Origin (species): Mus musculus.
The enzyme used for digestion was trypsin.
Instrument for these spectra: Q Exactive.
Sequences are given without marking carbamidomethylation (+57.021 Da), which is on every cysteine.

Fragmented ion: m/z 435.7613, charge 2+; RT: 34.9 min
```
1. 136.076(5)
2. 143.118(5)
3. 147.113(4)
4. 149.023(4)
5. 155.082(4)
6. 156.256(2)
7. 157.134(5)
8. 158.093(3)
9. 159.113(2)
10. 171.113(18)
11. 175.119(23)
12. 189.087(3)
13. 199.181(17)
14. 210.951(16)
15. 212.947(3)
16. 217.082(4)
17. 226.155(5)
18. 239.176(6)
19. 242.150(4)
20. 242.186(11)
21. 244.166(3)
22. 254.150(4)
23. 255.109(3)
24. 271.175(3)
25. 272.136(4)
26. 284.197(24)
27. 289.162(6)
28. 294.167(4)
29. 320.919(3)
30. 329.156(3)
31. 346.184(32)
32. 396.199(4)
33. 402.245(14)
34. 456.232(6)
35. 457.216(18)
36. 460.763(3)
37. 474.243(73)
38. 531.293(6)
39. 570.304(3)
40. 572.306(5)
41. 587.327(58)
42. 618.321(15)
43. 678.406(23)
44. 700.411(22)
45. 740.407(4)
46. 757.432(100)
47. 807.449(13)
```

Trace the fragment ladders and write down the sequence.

The precursor sits at m/z 435.7613 with charge 2+, so the neutral mass is 869.508 Da.

The y ladder begins at 19.018 (water plus a proton) and is read from the C-terminus:
y1 175.119: +156.101 = R
y2 289.162: +114.043 = N
y3 346.184: +57.022 = G
y4 474.243: +128.059 = Q
y5 587.327: +113.084 = L/I
y6 700.411: +113.084 = L/I
y7 757.432: +57.021 = G
Intact peptide (MH+) less the final y ion: 113.08 = L/I

b series, reading in from the N-terminus, initial value a proton (1.007):
b2 171.113: +170.106 = possibly A + V, or G + L/I
b3 284.197: +113.084 = L/I

Answer: the peptide is IGLIQGNR, with calculated mass 869.508 Da. The masses do not tell L from I, so that choice is not read from the ladders.

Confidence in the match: near certain
Annotation: y(1) at 175.119; y(2) at 289.162; y(3) at 346.184; y(4) at 474.243; y(5) at 587.327; y(5)^2+ at 294.167; y(6) at 700.411; y(7) at 757.432; b(2) at 171.113; b(3) at 284.197; y(1)-NH3 at 158.093; y(2)-NH3 at 272.136; y(3)-NH3 at 329.156; y(4)-H2O at 456.232; y(4)-NH3 at 457.216; y(5)-NH3 at 570.304; y(7)-NH3 at 740.407; a(2) at 143.118; int IQ at 242.150